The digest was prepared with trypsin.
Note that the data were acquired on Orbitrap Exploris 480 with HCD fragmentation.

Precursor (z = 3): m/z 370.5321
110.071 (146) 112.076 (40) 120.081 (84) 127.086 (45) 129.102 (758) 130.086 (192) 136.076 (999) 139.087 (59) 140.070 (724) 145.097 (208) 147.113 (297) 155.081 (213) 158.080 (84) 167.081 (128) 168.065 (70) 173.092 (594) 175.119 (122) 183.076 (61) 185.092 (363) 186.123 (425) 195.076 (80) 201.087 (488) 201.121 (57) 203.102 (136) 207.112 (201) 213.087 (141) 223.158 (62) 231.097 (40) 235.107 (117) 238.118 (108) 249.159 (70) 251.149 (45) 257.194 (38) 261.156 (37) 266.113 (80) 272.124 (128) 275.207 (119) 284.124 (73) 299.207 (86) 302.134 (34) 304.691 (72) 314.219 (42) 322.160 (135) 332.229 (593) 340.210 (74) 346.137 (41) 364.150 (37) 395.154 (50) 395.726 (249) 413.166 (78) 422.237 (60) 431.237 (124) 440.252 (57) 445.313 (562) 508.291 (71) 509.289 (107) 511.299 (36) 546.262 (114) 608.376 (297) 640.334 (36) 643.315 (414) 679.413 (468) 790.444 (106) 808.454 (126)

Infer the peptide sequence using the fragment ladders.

The 3+ precursor at m/z 370.5321 corresponds to a neutral mass of 1108.574 Da.

y ladder, read from the C-terminal end, beginning with water plus a proton (19.018):
y1 147.113: +128.095 = K
y2 275.207: +128.094 = K
y3 332.229: +57.022 = G
y4 445.313: +113.084 = L/I
y5 608.376: +163.063 = Y
y6 679.413: +71.037 = A
y7 808.454: +129.041 = E
What is left from the last y ion to MH+: 301.13 = an open gap

Series: b; read from: N-terminus; start: a proton (1.007):
b2 231.097: +230.090 = possibly E + T, or M + V
b3 302.134: +71.037 = A

The steps fix [gap 230.090]AEAYLGKK, where a mass stands for residues that they leave open. Read L as L or I.

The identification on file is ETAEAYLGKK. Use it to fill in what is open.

ET weighs 230.090, for the gap of 230.090.
Total: 1108.576 Da calculated, 1108.574 Da from the precursor.

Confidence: 99%
Labelled peaks: 136.076 Y immonium | 129.102 y(1)-18 | 173.092 int. TA | 332.229 y(3) | 445.313 y(4) | 201.087 int. AE | 679.413 y(6) | 186.123 int. GK | 147.113 y(1) | 608.376 y(5) | 395.726 y(7)-18(2+) | 155.081 int. TA-18 | 145.097 int. TA-28 | 207.112 int. AY-28 | 130.086 y(1)-17 | 213.087 b(2)-18 | 203.102 a(2) | 272.124 int. AEA | 808.454 y(7) | 275.207 y(2) | 235.107 int. AY | 790.444 y(7)-18 | 299.207 int. LGK | 413.166 b(4)-18 | 340.210 y(6)(2+) | 284.124 b(3)-18 | 304.691 y(5)(2+) | 223.158 y(4)(2+) | 183.076 int. AE-18 | 440.252 y(8)(2+) | 314.219 y(3)-18 | 346.137 int. EAY-18 | 231.097 b(2) | 257.194 y(2)-18 | 364.150 int. EAY | 302.134 b(3)